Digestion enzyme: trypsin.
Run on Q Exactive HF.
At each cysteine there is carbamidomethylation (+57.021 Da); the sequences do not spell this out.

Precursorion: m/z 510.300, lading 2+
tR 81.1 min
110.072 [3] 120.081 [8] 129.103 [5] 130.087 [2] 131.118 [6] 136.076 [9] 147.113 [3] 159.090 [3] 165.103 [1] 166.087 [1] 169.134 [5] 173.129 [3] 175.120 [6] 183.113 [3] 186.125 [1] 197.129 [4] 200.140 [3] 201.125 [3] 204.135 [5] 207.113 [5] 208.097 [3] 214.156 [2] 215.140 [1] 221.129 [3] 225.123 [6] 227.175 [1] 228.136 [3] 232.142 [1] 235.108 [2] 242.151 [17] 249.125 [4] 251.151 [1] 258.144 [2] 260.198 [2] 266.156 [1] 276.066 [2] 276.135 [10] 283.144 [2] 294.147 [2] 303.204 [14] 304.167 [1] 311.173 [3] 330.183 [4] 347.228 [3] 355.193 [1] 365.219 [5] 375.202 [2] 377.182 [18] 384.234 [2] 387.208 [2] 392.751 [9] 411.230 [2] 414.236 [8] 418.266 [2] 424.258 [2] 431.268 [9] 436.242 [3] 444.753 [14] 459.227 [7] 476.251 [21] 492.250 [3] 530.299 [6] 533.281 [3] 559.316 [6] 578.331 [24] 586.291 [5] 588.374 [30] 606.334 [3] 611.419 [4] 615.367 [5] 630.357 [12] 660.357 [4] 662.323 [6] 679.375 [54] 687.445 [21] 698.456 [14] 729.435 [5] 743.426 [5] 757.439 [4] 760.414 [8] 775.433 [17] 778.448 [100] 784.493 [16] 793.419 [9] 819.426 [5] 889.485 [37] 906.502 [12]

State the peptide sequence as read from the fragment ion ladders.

Charge 2+ and m/z 510.300 put the neutral mass of the precursor at 1018.585 Da.

Beginning at water plus a proton (19.018), read the y ions from the C-terminus:
y1 147.113: +128.095 = K
y2 204.135: +57.022 = G
y3 303.204: +99.069 = V
y5 578.331: +275.127 = a gap consistent with F + Q, or K + M(+15.99)
y6 679.375: +101.044 = T
y7 778.448: +99.073 = V
y8 906.502: +128.054 = Q
From the final y ion to the full peptide (MH+): 113.09 = L/I

That gives LQVT(275.127 Da)VGK; these steps do not settle the rest. Any L could be I.

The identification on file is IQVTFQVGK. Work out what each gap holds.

Gap 275.127 -> FQ (275.127)
Calculated mass 1018.581 Da; observed 1018.585 Da.

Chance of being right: 0.99
Annotation: F immonium 120.081, y1-H2O 129.103, y1-NH3 130.087, y1 147.113, int. VT-CO 173.129, int. VT-H2O 183.113, y2-H2O 186.125, int. QV-CO 200.140, int. VT 201.125, y2 204.135, a2 214.156, int. TF-CO 221.129, b2-NH3 225.123, int. QV 228.136, b2 242.151, int. TF 249.125, int. FQ 276.135, y3 303.204, int. FQV 375.202, int. TFQ 377.182, y4-NH3 414.236, b4-H2O 424.258, y8-H2O 2+ 444.753, int. QVTF 476.251, y5 578.331, y6 679.375, y7 778.448, y8-NH3 889.485, y8 906.502